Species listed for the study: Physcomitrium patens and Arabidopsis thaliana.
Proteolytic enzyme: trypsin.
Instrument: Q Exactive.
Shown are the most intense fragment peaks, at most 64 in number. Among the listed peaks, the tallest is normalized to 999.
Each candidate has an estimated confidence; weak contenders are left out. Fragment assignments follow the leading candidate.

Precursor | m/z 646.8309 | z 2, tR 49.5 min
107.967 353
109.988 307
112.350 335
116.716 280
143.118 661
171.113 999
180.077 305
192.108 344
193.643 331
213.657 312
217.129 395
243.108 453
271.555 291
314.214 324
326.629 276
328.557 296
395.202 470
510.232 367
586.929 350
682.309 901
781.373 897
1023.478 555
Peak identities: a2 (143.118); b2 (171.113); internal NQ (243.108); y3 (395.202); y4 (510.232); y6 (682.309); y7 (781.373); y9 (1023.478)
Ranking: {"AVVNQVATN(deam)GYR": "very strong, 99%"}
Modifications: deamidation on N9; Calculated mass: 1291.6521 Da; Bond coverage: 6 of 11; Protein: Ribosomal eL28/Mak16 domain-containing protein (LOC112290979, A0A2K1JH76); Protein positions: 136-147; Species: Physcomitrium patens; Precursor neutral mass: 1291.647 Da; Residues whose order the peaks leave open: A1-V2, N4-Q5, A7-T8, G10-R12